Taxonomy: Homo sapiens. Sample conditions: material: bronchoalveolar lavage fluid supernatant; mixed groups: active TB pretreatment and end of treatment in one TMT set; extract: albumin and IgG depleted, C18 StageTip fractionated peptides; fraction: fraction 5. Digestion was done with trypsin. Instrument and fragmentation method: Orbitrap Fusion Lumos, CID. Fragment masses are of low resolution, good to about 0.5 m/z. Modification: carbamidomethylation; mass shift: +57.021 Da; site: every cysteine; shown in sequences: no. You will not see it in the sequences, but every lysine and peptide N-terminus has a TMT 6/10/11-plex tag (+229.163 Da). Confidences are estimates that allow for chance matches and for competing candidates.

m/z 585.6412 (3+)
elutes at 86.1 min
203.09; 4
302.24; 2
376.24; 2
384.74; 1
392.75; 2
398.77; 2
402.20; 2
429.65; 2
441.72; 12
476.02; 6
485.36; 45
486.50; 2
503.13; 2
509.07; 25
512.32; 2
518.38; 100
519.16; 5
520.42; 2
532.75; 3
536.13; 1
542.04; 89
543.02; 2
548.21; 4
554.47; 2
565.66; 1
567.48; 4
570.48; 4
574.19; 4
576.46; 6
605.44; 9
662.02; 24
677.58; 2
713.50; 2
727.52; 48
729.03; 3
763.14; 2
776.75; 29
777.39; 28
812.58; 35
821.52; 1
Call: GDLSGHFEHLMVAL 99%
Mods: only the fixed ones | Monoisotopic mass: 1753.9024 Da | Mass error: -0.4 ppm | Share of listed intensity explained: 77% | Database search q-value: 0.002 | From protein: Annexin A3 (ANXA3, P12429) | Location: 74-87 | Taxon: Homo sapiens | Specificity: one end was not made by the enzyme
Peaks accounted for:
203.09; 4 [y2]
302.24; 2 [y3]
376.24; 2 [?]
384.74; 1 [?]
392.75; 2 [?]
398.77; 2 [b6^2]
402.20; 2 [b2]
429.65; 2 [?]
441.72; 12 [b10^3]
476.02; 6 [?]
485.36; 45 [b11^3]
486.50; 2 [?]
503.13; 2 [?]
509.07; 25 [?]
512.32; 2 [?]
518.38; 100 [b12^3]
519.16; 5 [?]
520.42; 2 [?]
532.75; 3 [?]
536.13; 1 [?]
542.04; 89 [b13^3]
543.02; 2 [?]
548.21; 4 [?]
554.47; 2 [?]
565.66; 1 [?]
567.48; 4 [?]
570.48; 4 [?]
574.19; 4 [?]
576.46; 6 [?]
605.44; 9 [b9^2]
662.02; 24 [b10^2]
677.58; 2 [y12^2]
713.50; 2 [?]
727.52; 48 [b11^2]
729.03; 3 [?]
763.14; 2 [?]
776.75; 29 [b12^2]
777.39; 28 [?]
812.58; 35 [b13^2 or y7]
821.52; 1 [?]